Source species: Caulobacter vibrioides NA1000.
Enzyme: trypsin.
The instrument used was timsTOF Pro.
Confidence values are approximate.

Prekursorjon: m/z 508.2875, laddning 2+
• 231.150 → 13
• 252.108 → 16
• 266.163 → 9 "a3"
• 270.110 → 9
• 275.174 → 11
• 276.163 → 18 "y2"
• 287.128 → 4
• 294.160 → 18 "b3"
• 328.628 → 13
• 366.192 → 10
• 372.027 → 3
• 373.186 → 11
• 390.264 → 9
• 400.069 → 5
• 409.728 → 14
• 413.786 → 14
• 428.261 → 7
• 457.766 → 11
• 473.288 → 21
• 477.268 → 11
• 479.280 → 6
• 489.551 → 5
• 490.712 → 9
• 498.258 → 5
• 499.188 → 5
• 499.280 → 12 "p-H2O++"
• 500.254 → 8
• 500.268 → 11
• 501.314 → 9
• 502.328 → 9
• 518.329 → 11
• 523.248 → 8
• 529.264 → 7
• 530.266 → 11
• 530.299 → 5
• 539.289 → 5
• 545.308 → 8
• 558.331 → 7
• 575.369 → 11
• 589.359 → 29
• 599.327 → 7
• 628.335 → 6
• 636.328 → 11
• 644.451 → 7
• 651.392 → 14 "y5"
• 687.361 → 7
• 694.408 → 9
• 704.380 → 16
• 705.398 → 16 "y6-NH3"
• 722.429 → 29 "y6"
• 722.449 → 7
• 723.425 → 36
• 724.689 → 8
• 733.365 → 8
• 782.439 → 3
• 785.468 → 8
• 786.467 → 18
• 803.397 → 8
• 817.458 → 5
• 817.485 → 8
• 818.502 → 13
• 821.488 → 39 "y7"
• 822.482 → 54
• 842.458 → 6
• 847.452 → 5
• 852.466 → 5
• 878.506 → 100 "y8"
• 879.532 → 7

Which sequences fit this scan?
HGVAYVLTR
Confidence: 99%